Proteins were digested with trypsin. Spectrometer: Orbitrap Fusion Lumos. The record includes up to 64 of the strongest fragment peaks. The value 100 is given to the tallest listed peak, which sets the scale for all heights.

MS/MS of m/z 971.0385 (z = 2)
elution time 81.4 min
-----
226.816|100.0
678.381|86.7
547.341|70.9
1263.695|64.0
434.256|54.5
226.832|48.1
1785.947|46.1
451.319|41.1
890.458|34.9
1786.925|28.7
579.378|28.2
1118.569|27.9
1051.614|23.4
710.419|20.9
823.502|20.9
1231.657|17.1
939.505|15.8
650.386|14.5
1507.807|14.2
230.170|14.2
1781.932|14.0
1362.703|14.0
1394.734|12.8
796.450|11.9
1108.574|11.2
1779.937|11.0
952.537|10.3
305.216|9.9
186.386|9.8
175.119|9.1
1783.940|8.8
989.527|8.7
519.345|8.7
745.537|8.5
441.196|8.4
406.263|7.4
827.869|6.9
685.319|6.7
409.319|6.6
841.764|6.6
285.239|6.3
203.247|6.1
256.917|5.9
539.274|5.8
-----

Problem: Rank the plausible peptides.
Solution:
1. (tmtpro)-ELMPDVELMQK(tmtpro): 0.99

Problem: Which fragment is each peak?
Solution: y1 at 451.319 | y2 at 579.378 | y3 at 710.419 | y4 at 823.502 | y5 at 952.537 | y6 at 1051.614 | y8 at 1263.695 | y9 at 1394.734 | y10 at 1507.807 | b1 at 434.256 | b2 at 547.341 | b3 at 678.381 | b5 at 890.458 | b6 at 989.527 | b7 at 1118.569 | b8 at 1231.657 | b9 at 1362.703 | a1 at 406.263 | a2 at 519.345 | a3 at 650.386 | internal PDVE at 441.196 | internal PDVELM at 685.319 | intact tag at 305.216